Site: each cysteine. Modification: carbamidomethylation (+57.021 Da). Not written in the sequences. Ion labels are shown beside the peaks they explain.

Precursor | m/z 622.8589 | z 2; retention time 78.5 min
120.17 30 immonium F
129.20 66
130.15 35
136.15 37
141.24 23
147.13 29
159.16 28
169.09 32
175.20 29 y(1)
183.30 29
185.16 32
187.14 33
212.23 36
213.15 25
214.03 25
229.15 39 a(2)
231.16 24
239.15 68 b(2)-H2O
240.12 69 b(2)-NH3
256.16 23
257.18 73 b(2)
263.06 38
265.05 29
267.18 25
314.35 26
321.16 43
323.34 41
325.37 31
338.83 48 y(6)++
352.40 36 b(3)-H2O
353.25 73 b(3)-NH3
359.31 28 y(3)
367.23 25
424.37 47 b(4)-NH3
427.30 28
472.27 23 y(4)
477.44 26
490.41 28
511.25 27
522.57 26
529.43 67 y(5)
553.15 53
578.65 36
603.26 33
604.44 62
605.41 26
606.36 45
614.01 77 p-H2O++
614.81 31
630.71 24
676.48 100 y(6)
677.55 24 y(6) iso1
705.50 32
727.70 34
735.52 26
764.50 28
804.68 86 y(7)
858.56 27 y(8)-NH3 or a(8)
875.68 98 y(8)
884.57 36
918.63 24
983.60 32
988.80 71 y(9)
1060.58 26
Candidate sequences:
1) QQLAQFGLALR (confidence 0.99)
Monoisotopic mass: 1243.7037 Da | Intensity explained: 44% | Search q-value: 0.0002 | Source protein: DNA-directed RNA polymerase subunit alpha (rpoA, Q9RSJ6) | Position in protein: 330-340 | Order not fixed by the main ion series: A9-L10

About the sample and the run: Enzymatic digestion was performed using trypsin. Fragmentation: HCD. Low-resolution MS/MS; allow 0.5 m/z on fragment masses.